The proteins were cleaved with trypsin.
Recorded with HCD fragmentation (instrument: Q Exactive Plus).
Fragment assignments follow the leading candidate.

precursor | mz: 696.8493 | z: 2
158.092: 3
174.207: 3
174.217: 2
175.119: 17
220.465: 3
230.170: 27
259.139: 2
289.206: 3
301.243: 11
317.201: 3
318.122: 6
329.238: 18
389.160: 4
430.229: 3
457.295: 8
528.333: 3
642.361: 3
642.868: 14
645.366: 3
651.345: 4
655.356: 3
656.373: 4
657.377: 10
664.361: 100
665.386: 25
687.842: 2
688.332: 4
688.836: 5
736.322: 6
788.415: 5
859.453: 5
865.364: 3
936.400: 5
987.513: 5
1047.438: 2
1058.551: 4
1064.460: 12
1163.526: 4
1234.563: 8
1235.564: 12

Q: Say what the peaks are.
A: y1 at 175.12 | y6 at 736.32 | y7 at 865.36 | y8 at 936.40 | y9 at 1064.46 | b1 at 329.24 | b2 at 457.30 | b3 at 528.33 | b4 at 657.38 | b5 at 788.42 | b6 at 859.45 | b7 at 987.51 | b8 at 1058.55 | y1-NH3 at 158.09 | y2-NH3 at 318.12 | y3-NH3 at 389.16 | y9-NH3 at 1047.44 | a1 at 301.24 | prec-H2O(2+) at 687.84 | prec-NH3(2+) at 688.33 | cleaved tag at 230.17 | prec-NH3(2+)+i at 688.84

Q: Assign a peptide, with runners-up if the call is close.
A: [TMT6plex]-VQAEMAQAC[Carbamidomethyl]R
Posterior probability: 99%

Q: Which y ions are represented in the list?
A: y1, y6, y7, y8 and y9.

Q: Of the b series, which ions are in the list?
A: b1, b2, b3, b4, b5, b6, b7 and b8.